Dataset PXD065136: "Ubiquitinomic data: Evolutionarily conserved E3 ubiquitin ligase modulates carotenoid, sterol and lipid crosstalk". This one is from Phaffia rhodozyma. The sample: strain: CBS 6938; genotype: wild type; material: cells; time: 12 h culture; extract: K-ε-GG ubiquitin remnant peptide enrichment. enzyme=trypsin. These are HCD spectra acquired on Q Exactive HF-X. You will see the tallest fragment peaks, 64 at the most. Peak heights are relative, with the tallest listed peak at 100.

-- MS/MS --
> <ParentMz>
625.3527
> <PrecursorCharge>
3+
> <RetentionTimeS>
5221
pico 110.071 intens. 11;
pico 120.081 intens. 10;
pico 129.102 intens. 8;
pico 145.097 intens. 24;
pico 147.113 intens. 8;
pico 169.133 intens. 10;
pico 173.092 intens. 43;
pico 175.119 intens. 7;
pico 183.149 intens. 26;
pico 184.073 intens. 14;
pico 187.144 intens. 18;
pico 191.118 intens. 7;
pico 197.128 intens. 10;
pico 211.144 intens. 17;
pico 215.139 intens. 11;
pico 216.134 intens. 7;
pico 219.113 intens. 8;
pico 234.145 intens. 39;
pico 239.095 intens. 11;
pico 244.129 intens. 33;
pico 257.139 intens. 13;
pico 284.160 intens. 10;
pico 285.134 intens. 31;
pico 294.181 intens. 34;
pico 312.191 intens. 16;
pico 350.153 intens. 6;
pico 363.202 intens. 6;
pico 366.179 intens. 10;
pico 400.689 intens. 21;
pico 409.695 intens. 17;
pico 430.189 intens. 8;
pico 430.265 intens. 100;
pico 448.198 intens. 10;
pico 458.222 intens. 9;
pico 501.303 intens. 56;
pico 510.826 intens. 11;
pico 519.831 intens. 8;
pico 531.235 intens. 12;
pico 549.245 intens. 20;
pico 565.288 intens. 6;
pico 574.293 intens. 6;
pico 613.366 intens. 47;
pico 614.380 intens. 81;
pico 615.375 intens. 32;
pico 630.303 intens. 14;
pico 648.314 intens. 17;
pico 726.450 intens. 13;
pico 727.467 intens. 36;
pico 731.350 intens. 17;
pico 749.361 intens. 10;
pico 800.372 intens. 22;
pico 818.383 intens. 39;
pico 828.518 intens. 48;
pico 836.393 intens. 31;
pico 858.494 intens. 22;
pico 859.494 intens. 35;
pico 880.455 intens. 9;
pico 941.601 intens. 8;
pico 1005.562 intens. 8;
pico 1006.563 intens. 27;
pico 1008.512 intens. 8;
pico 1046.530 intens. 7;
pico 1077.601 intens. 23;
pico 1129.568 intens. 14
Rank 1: HFYTVTSPLTLLAPVSK [confident, 99%]
Modifications: none
Elemental formula: C89H140N20O24
Calculated mass: 1873.0349 Da
Bond coverage: 13 of 16
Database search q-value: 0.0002
Protein: Mitochondrial carrier protein (MTC1, A0A0F7SMA2)
Position in protein: 30-46
Taxon: Phaffia rhodozyma
Fragment annotation:
- y1, 147.113
- y2, 234.145
- y4, 430.265
- y5, 501.303
- y7, 727.467
- y8, 828.518
- y9, 941.601
- y10^2, 519.831
- b2, 285.134
- b3, 448.198
- b4, 549.245
- b5, 648.314
- b6, 749.361
- b7, 836.393
- b9, 1046.530
- b10^2, 574.293
- y1-H2O, 129.102
- y2-H2O, 216.134
- y10-H2O^2, 510.826
- b3-H2O, 430.189
- b4-H2O, 531.235
- b5-H2O, 630.303
- b6-H2O, 731.350
- b6-H2O^2, 366.179
- b7-H2O, 818.383
- b7-H2O^2, 409.695
- b8-H2O^2, 458.222
- b10-H2O, 1129.568
- b10-H2O^2, 565.288
- a2, 257.139
- int. PV-CO, 169.133
- int. PL-CO, 183.149
- int. LT-CO, 187.144
- int. PV, 197.128
- int. PL, 211.144
- int. LT, 215.139
- int. PVS, 284.160
- int. PLT-H2O, 294.181
- int. PLT, 312.191
- Imm-H, 110.071
- Imm-F, 120.081